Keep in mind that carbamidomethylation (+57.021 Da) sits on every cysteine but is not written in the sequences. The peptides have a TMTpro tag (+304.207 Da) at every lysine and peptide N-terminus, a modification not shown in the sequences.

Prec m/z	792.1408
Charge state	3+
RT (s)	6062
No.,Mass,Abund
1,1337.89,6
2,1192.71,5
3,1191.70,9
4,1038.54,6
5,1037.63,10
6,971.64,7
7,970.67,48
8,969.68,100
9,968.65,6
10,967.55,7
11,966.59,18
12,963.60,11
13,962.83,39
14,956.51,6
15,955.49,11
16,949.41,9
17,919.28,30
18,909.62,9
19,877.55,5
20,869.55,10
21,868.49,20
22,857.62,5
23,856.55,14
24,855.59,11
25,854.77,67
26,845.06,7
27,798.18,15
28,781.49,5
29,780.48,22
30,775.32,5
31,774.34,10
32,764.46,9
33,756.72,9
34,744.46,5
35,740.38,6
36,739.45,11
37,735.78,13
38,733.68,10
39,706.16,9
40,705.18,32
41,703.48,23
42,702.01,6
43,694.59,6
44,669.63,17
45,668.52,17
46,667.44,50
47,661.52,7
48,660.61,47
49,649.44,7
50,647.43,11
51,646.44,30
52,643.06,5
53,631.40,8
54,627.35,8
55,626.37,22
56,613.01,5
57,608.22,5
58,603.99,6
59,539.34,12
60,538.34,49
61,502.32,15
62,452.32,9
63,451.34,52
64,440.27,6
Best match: DLLPLLPGTIAGEIESK
Assignment confidence: 0.99
Alternative assignments: n/a
Modifications: only the fixed ones | Calculated mass: 2373.4016 Da | Precursor mass error: -0.4 ppm | Explained intensity: 76% | Bond coverage: 12 of 16 | Protein: Integrin beta-8 (ITGB8, P26012) | Taxon: Homo sapiens | Observed mass: 2373.401 Da
Labelled peaks: 451.34: y1; 452.32: y1 isotope; 538.34: y2; 539.34: y2 isotope; 603.99: b9-H2O++; 613.01: b9++; 626.37: y9++; 646.44: b3; 647.43: b3 isotope; 649.44: y3-H2O; 660.61: b10-H2O++; 667.44: y3; 668.52: y3 isotope; 669.63: b10++; 694.59: y11-H2O++; 703.48: y11++; 705.18: b11++; 733.68: b12++; 780.48: y4; 781.49: y4 isotope; 798.18: b13++; 854.77: b14++; 856.55: b5; 857.62: b5 isotope; 909.62: y5; 919.28: b15++; 962.83: b16++; 966.59: y6; 967.55: y6 isotope; 969.68: b6; 970.67: b6 isotope; 1037.63: y7; 1038.54: y7 isotope; 1337.89: b10

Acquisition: Sample origin: Homo sapiens. Proteolysis: trypsin. Instrument used: Orbitrap Eclipse. Fragmentation used: CID. Expect fragment mass errors of up to 0.5 m/z.